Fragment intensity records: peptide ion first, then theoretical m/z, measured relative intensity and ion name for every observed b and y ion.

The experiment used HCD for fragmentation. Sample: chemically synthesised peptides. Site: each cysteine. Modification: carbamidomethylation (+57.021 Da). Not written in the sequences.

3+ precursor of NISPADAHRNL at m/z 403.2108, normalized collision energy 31
(132.102, 3) y1
(228.134, 17) b2
(246.145, 3) y2
(270.156, 19) y4++
(305.675, 29) y5++
(315.166, 3) b3
(363.188, 15) y6++
(398.707, 30) y7++
(402.246, 33) y3
(447.233, 100) y8++
(481.744, 9) b9++
(490.749, 30) y9++
(539.305, 49) y4
(610.342, 76) y5
(725.369, 90) y6
(796.406, 100) y7
(806.379, 8) b8
(893.459, 13) y8

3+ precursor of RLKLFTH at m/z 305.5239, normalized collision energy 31
(156.077, 100) y1
(256.189, 4) b4++
(257.124, 33) y2
(270.192, 25) b2
(398.287, 33) b3
(404.193, 14) y3
(517.277, 3) y4

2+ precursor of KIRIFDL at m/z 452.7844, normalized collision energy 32
(132.102, 37) y1
(242.186, 2) b2
(247.129, 22) y2
(329.724, 10) b5++
(387.237, 36) b6++
(394.197, 3) y3
(398.287, 14) b3
(511.371, 7) b4
(658.440, 19) b5
(663.382, 75) y5
(773.467, 44) b6
(776.466, 100) y6